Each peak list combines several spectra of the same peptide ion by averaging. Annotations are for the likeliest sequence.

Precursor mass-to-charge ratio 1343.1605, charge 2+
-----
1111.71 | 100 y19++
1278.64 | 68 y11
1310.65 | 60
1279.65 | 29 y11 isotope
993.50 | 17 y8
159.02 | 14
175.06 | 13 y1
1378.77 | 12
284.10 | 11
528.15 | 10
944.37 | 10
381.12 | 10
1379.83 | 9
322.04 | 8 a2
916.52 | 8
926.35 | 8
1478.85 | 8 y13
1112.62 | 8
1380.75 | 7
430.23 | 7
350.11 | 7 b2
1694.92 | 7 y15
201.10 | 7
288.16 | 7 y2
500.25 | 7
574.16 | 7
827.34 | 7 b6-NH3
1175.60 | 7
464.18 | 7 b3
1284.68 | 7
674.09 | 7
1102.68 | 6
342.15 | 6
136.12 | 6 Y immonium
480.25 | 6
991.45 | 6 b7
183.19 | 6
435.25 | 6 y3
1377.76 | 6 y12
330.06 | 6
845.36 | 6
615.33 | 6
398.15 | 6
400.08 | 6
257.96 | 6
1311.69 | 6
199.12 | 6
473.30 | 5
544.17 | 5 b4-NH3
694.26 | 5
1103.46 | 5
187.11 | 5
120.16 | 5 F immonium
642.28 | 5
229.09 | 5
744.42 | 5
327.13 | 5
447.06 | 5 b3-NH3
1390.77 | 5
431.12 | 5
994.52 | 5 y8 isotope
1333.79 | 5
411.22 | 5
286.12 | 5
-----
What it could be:
1) WYNPPWFSETVPSTPYNALFLR 90%
Modified residues: none
Monoisotopic mass: 2684.3064 Da
Explained intensity: 48%
Source protein: Asparagine synthetase [glutamine-hydrolyzing] (ASN1, P49094)
Residues: 190-211
Order not fixed by the main ion series: W1-Y2, P4-F7, S8-E9, P12-T14, P15-L19

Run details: Organism of origin: Zea mays. The technique used to fragment the peptides was HCD. Fragment tolerance: 0.5 m/z.